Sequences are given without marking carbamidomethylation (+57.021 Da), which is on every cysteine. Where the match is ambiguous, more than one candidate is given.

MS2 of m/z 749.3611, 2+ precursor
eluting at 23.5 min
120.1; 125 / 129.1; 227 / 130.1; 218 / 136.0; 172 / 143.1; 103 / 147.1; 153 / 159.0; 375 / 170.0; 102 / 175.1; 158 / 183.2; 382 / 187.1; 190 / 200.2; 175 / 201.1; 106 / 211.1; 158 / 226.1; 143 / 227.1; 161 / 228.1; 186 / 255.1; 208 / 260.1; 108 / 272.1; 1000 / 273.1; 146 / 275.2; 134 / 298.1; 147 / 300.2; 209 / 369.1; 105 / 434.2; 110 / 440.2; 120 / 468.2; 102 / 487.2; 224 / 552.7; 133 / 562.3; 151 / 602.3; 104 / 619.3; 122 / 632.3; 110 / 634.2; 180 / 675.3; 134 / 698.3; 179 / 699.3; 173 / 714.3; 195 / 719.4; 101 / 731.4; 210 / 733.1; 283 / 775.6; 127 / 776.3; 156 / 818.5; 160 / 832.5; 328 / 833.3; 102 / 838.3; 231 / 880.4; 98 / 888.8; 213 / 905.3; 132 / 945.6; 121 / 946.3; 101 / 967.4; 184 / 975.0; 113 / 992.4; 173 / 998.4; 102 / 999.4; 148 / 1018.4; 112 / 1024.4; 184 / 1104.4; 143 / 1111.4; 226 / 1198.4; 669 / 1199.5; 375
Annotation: Y immonium at 136.0 | y1 at 175.1 | a2 at 272.1 | b2 at 300.2 | b3-18 at 369.1 | y4 at 434.2 | y5 at 562.3 | y6 at 675.3 | y7 at 838.3 | y8 at 967.4 | y9 at 1024.4 | y10 at 1111.4 | y11 at 1198.4 | y11 isotope at 1199.5
Potential peptides:
  WISSGEYIQMAGR (99%)
Mods: none; Chemical formula: C66H100N18O20S; Calculated monoisotopic mass: 1496.7082 Da; Mass error: -0.4 ppm; Matched intensity: 33%; Cleavages seen: 9 of 12; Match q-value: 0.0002; From protein: RNA helicase (Mtr4, Q9Y134); Precursor neutral mass: 1496.708 Da; Order not shown by the fragments: W1-I2, M10-G12

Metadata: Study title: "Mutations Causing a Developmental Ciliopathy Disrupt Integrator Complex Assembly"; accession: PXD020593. The study covers Drosophila melanogaster and Homo sapiens. For digestion, trypsin was used. Mass spectrometer used: Orbitrap Fusion. The fragment scans are low resolution (about ±0.5 m/z).